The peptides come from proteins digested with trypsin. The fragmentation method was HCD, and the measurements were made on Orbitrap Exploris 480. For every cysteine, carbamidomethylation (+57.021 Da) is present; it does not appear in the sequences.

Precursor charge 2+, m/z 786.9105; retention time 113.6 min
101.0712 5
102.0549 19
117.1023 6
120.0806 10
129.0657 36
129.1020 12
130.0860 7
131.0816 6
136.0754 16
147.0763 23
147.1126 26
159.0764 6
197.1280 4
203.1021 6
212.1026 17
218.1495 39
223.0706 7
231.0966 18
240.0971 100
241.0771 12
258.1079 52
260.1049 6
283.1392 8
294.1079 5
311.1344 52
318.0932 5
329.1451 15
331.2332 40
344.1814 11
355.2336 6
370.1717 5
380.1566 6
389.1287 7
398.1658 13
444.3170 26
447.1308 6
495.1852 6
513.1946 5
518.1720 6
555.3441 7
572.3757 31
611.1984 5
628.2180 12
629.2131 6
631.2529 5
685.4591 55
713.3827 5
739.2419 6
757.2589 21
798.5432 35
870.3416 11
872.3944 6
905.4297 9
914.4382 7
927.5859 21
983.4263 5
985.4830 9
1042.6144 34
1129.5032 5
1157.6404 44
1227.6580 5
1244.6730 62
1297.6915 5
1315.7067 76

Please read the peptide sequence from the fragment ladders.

Precursor: m/z 786.9105; charge: 2+; neutral mass: 1571.806 Da.

y series, C-terminal residue first, counted from water plus a proton (19.018):
y1 147.1126: +128.0948 = K
y2 218.1495: +71.0369 = A
y3 331.2332: +113.0837 = L/I
y4 444.3170: +113.0838 = L/I
y5 572.3757: +128.0587 = Q
y6 685.4591: +113.0834 = L/I
y7 798.5432: +113.0841 = L/I
y8 927.5859: +129.0427 = E
y9 1042.6144: +115.0285 = D
y10 1157.6404: +115.0260 = D
y11 1244.6730: +87.0326 = S
y12 1315.7067: +71.0337 = A
Final y -> MH+: 257.11 = a mass that would fit A + W, or E + Q

Series: b; read from: N-terminus; start: a proton (1.007):
b2 258.1079: +257.1006 = a mass that would fit A + W, or C(+57.02) + P, or E + Q
b3 329.1451: +71.0372 = A
b 1129.5032: +800.3581 = an open gap

Partial sequence: <257.1006>ASDDELLQLLAK. Each L may be isoleucine.

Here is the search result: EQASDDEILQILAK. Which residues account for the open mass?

257.1006: EQ, 257.101 by calculation
Calculated mass 1571.804 Da; observed 1571.806 Da.

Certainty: firm
Peaks accounted for:
y1 147.1126
y2 218.1495
y3 331.2332
y4 444.3170
y5 572.3757
y6 685.4591
y7 798.5432
y8 927.5859
y9 1042.6144
y10 1157.6404
y11 1244.6730
y12 1315.7067
b2 258.1079
b3 329.1451
b10 1129.5032
y1-H2O 129.1020
y1-NH3 130.0860
y5-NH3 555.3441
y12-H2O 1297.6915
y13-H2O²⁺ 713.3827
b2-H2O 240.0971
b3-H2O 311.1344
b4-H2O 398.1658
b5-H2O 513.1946
b6-H2O 628.2180
b7-H2O 757.2589
b8-H2O 870.3416
b9-H2O 983.4263
a1 102.0549
internal-AS-CO 131.0816
internal-AS 159.0764
internal-SDD 318.0932
internal-ILQ 355.2336
internal-ASDD 389.1287
immonium Q 101.0712